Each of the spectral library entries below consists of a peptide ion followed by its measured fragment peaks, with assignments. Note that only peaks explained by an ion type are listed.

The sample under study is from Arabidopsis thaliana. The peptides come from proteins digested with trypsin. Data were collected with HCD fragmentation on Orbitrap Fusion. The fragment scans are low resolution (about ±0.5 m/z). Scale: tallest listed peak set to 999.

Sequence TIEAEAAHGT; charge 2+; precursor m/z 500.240
215.2(479) b(2)+
296.2(92) y(3)-H2O+
314.2(516) y(3)+
344.3(73) b(3)+
385.3(425) y(4)+
386.2(60) y(4)+ isotope
438.4(56) y(5)-H2O+
456.4(215) y(5)+
544.4(63) b(5)+
567.4(96) y(6)-H2O+
585.4(126) y(6)+
638.4(102) y(7)-H2O+
656.4(346) y(7)+
657.5(125) y(7)+ isotope
785.6(999) y(8)+
786.6(428) y(8)+ isotope
Assignment confidence: secure